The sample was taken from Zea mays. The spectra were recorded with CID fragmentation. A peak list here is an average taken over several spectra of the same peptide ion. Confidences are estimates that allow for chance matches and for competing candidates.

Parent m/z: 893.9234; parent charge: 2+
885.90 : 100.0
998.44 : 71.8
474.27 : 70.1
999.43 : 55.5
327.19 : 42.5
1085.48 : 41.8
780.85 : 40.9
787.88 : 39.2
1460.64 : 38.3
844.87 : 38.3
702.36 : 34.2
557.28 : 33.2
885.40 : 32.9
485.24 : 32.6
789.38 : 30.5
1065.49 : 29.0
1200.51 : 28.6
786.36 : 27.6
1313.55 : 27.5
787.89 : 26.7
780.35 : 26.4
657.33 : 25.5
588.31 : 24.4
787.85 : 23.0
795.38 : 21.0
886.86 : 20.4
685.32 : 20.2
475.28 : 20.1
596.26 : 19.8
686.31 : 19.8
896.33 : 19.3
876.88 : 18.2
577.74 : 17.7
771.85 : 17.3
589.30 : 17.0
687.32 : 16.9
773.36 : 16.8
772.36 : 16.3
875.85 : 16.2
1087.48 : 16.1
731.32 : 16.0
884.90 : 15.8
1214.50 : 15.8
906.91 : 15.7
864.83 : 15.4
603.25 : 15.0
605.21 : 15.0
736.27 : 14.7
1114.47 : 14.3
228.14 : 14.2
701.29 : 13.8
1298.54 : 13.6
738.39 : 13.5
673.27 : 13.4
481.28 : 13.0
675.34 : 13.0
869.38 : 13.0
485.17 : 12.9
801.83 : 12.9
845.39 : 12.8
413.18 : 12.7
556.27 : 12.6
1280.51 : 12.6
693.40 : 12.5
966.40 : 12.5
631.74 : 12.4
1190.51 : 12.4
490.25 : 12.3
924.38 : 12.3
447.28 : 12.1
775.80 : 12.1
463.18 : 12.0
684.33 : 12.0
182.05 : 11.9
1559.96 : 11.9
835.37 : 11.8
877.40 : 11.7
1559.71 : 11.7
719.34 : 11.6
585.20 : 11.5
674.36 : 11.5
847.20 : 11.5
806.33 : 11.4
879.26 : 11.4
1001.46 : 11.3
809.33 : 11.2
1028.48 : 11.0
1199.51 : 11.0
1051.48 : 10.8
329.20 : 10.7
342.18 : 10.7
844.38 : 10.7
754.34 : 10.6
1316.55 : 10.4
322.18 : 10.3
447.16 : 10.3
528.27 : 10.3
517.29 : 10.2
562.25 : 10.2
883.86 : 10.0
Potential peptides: {"VQVFNNSPDETAYFR": "99%"}
Molecular formula: C80H115N21O26 | Monoisotopic mass: 1785.8322 Da | Backbone bonds with an ion: 12 of 14
Annotated peaks:
998.44: y8+
474.27: b4+
999.43: y8+ M+1
327.19: b3+
1085.48: y9+
780.85: y13++ M+1
1460.64: y12+
702.36: b6+
885.40: parent-NH3++
485.24: y3+
789.38: b7+
786.36: y6+
1313.55: y11+
780.35: y13++
657.33: y5+
588.31: b5+
685.32: b6-NH3+
771.85: y13-NH3++
772.36: b7-NH3+
884.90: parent-H2O++
1214.50: b11-NH3+
228.14: b2+
869.38: b8-NH3+
413.18: internal-NNSP
556.27: y4+
463.18: internal-FNNS
684.33: b6-H2O+
835.37: y14-H2O++
1559.71: y13+
674.36: a6+
1001.46: b9+
1199.51: y10+
844.38: y14++
322.18: y2+